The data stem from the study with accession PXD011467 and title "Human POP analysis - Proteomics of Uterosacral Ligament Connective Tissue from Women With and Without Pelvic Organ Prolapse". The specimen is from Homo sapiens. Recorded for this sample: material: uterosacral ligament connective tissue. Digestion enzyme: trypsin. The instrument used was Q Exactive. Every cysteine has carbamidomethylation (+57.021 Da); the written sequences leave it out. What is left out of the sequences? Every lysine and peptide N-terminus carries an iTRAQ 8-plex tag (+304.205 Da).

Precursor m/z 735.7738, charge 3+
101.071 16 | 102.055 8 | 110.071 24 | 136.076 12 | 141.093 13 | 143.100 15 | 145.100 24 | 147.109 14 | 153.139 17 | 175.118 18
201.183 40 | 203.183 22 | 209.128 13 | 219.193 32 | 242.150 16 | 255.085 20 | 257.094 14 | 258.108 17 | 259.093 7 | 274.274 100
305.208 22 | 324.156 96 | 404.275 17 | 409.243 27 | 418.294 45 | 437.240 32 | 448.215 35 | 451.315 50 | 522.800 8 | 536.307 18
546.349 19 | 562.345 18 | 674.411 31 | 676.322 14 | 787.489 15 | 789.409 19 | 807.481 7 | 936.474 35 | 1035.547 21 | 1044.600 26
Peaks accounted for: {"101.071": "imm Q", "102.055": "imm E", "305.208": "cleaved tag", "418.294": "b1", "451.315": "y1", "546.349": "b2", "562.345": "y2-NH3", "674.411": "b3", "787.489": "b4", "807.481": "y4", "1044.600": "b6"}
Proposed peptide: IQQLQEILQDLQK [0.99]
PTMs: only the fixed ones
Molecular formula: C84[13C]14H169N25[15N]2O29
Precursor mass error: +0.3 ppm
Intensity explained: 26%
Bonds covered: 7 of 12
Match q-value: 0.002
Neutral mass: 2204.300 Da
Residues the ladder does not order: Q5-E6, I7-Q9, D10-Q12